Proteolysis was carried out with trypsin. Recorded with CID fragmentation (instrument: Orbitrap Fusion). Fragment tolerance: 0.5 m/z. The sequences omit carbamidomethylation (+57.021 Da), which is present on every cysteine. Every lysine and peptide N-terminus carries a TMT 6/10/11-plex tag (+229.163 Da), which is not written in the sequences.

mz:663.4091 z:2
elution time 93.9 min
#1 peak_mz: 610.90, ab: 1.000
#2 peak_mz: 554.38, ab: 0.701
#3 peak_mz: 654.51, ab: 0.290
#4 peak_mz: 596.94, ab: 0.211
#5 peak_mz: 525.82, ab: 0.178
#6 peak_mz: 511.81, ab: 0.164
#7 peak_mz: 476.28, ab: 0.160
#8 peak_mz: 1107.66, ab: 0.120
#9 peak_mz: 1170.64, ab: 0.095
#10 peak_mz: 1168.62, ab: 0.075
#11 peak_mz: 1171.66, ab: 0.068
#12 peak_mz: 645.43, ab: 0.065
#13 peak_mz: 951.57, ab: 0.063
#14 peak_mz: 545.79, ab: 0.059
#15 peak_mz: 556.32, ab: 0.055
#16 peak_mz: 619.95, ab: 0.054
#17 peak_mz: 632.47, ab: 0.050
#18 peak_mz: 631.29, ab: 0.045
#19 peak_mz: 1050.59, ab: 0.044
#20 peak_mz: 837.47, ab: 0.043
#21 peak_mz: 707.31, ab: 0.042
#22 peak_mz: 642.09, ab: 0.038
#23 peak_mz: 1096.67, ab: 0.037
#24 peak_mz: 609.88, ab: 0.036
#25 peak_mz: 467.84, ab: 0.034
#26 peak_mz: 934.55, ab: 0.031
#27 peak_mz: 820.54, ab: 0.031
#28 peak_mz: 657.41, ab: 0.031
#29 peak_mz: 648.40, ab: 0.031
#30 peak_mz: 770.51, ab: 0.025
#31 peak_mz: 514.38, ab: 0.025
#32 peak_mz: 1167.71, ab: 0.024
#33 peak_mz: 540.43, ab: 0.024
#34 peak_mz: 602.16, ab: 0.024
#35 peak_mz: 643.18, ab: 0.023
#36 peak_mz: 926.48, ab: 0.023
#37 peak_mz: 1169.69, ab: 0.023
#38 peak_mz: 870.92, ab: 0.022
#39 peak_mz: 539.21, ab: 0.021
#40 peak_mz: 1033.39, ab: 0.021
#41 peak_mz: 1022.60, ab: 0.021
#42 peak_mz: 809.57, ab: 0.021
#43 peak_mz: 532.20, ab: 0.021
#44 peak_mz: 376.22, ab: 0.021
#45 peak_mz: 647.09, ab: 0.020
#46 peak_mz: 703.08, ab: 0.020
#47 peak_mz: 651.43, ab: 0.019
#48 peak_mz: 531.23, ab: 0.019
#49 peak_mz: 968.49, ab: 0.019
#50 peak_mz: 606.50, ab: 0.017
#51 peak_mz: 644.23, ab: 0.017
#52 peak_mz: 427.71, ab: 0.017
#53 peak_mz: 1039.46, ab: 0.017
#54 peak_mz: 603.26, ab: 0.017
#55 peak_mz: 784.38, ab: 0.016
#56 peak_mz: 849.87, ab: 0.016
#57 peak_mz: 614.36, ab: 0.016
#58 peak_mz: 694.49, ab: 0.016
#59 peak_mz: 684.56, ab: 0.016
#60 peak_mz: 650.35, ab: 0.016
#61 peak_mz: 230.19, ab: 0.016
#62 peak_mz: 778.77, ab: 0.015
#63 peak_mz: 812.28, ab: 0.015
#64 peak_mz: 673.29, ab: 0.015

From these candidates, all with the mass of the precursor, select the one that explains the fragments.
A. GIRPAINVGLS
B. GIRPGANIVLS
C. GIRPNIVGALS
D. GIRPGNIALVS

A, that is, GIRPAINVGLS.

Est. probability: 99%
Fragment annotation: y8 (770.51) | y9 (926.48) | b3 (556.32) | b6 (837.47) | b7 (951.57) | b7(2+) (476.28) | b8 (1050.59) | b8(2+) (525.82) | b9 (1107.66) | b9(2+) (554.38) | b10(2+) (610.90) | b3-NH3 (539.21) | b5-NH3 (707.31) | b6-NH3 (820.54) | b7-NH3 (934.55) | a6 (809.57) | p-H2O(2+) (654.51)